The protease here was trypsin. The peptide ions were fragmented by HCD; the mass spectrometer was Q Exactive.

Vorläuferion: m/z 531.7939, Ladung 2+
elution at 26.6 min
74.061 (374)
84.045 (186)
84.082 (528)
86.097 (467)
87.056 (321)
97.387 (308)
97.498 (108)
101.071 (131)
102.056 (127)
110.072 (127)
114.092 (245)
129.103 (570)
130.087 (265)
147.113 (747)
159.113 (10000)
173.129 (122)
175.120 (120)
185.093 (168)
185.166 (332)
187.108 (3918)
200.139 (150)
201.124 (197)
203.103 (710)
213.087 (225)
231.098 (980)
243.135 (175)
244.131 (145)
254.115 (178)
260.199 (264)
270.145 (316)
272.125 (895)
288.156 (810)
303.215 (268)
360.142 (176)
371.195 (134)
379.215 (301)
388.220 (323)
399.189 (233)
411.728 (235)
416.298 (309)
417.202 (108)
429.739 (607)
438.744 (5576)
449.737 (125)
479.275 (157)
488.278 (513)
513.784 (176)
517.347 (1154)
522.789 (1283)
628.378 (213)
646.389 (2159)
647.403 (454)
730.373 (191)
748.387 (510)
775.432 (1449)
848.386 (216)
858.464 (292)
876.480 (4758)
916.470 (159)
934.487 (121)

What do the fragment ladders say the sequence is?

Precursor: m/z 531.7939; charge: 2+; neutral mass: 1061.573 Da.

In the y series, reading runs from the C-terminus and begins at water plus a proton (19.018):
y1 147.113: +128.095 = K
y2 303.215: +156.102 = R
y3 416.298: +113.083 = L/I
y4 517.347: +101.049 = T
y5 646.389: +129.042 = E
y6 775.432: +129.043 = E
y7 876.480: +101.048 = T
Subtract the last y ion from the whole peptide (MH+): 186.10 = possibly S + V

b-ion series, N-terminus onward, starting at 1.007 (a proton):
b2 187.108: +186.101 = possibly S + V
b3 288.156: +101.048 = T
b4 417.202: +129.046 = E
b 916.470: +499.268 = a gap, not read here
From the last b ion up to MH+ less water: 128.10 = K

What the steps support is [gap 186.101]TEETLRK; they leave the rest open. Mass does not tell L from I, so L stands for either.

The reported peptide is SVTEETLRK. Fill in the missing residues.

Gap 186.101 -> SV (186.100)
Its calculated mass is 1061.572 Da, and the precursor gives 1061.573.

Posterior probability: 0.99
Interpreted peaks: 147.113 = y1, 303.215 = y2, 416.298 = y3, 517.347 = y4, 646.389 = y5, 775.432 = y6, 388.220 = y6 2+, 876.480 = y7, 438.744 = y7 2+, 488.278 = y8 2+, 187.108 = b2, 288.156 = b3, 417.202 = b4, 916.470 = b8, 129.103 = y1-H2O, 130.087 = y1-NH3, 628.378 = y5-H2O, 379.215 = y6-H2O 2+, 858.464 = y7-H2O, 429.739 = y7-H2O 2+, 479.275 = y8-H2O 2+, 270.145 = b3-H2O, 399.189 = b4-H2O, 449.737 = b8-H2O 2+, 159.113 = a2, 522.789 = precursor-H2O 2+, 173.129 = internal-VT-CO, 201.124 = internal-VT, 203.103 = internal-TE-CO, 213.087 = internal-TE-H2O, 231.098 = internal-TE, 360.142 = internal-TEE, 74.061 = Imm-T, 84.045 = Imm-E-H2O, 84.082 = Imm-K-NH3, 86.097 = Imm-L/I, 102.056 = Imm-E